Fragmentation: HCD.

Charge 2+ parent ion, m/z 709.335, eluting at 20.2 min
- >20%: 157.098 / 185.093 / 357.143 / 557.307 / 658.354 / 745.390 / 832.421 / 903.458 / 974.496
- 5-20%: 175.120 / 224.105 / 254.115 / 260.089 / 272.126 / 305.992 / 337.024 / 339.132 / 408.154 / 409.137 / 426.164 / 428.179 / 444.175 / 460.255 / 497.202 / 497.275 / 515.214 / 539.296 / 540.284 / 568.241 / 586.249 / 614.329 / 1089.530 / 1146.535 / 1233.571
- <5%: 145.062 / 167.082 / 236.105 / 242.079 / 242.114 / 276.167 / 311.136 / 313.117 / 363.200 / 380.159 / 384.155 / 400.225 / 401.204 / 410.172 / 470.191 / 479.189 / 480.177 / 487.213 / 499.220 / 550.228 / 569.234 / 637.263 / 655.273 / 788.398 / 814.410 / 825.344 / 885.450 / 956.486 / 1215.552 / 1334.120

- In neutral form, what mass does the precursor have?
  1416.655 Da, i.e. (m/z − 1.00728) × 2.

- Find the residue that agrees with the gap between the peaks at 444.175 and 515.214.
  The gap amounts to 71.039; the matching residue is alanine (A) at residue mass 71.037.

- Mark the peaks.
  175.120: y1, 276.167: y2, 363.200: y3, 460.255: y4, 557.307: y5, 658.354: y6, 745.390: y7, 832.421: y8, 903.458: y9, 974.496: y10, 1089.530: y11, 1146.535: y12, 1233.571: y13, 185.093: b2, 272.126: b3, 444.175: b5, 515.214: b6, 586.249: b7, 539.296: y5-18, 540.284: y5-17, 814.410: y8-18, 885.450: y9-18, 956.486: y10-18, 1215.552: y13-18, 167.082: b2-18, 254.115: b3-18, 311.136: b4-18, 426.164: b5-18, 497.202: b6-18, 568.241: b7-18, 655.273: b8-18, 157.098: a2, 145.062: int(SG), 224.105: int(PSG-18), 242.079: int(SGD-18), 242.114: int(PSG), 260.089: int(SGD), 357.143: int(PSGD), 428.179: int(PSGDA), 499.220: int(PSGDAA)

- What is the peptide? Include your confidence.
  SPSGDAASSTPPSTR
Match confidence: 99%

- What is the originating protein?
  DNA-directed DNA/RNA polymerase mu (POLM, Q9NP87), residues 12 to 26.